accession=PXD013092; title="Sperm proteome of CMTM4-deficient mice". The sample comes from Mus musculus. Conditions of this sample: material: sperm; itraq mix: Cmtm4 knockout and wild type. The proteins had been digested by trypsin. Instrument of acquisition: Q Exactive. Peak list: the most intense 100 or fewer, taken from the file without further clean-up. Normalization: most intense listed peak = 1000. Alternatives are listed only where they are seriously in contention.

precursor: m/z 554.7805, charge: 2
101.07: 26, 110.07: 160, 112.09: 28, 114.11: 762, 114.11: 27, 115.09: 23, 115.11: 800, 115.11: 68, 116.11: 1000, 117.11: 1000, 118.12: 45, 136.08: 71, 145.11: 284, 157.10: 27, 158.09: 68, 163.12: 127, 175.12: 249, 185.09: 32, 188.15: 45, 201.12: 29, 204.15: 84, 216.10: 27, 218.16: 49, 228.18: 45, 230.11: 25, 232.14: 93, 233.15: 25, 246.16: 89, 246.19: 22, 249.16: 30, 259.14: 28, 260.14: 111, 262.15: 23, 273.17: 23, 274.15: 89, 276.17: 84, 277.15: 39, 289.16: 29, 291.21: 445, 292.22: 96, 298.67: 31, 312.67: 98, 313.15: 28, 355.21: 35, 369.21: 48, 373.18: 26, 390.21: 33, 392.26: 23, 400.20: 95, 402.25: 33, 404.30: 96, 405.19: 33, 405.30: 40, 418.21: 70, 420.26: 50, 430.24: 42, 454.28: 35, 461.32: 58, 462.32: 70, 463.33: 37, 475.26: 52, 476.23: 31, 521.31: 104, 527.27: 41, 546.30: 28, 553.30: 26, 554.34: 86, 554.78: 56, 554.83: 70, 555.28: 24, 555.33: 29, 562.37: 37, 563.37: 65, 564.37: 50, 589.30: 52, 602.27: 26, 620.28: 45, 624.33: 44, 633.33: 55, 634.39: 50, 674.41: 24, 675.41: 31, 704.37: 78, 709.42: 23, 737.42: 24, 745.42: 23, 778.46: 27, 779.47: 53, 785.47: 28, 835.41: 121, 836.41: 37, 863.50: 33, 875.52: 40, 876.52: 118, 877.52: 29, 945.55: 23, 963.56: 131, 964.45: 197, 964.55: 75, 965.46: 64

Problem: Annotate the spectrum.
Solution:
175.12  y1 +R
276.17  y2 +T
390.21  y3 +N
546.30  y5 +GV
633.33  y6 +S
704.37  y7 +A
835.41  y8 +M
418.21  y8++
274.15  b1 +(itraq4)-E
405.19  b2 +M
476.23  b3 +A
620.28  b5 +SG
158.09  y1-NH3
259.14  y2-NH3
373.18  y3-NH3
602.27  b5-H2O
246.16  a1
554.78  parent++
216.10  int ASG
112.09  Imm-R-NH3
145.11  cleaved tag
114.11  tag reporter
114.11  tag reporter
115.11  tag reporter
115.11  tag reporter
116.11  tag reporter
117.11  tag reporter
118.12  tag reporter isotope
555.28  parent++ isotope
836.41  y8 isotope

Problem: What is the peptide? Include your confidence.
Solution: (itraq4)-EMASGVNTR
How sure: high

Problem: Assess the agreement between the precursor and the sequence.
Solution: Theory gives m/z 554.7805; the error is then 0.0 ppm.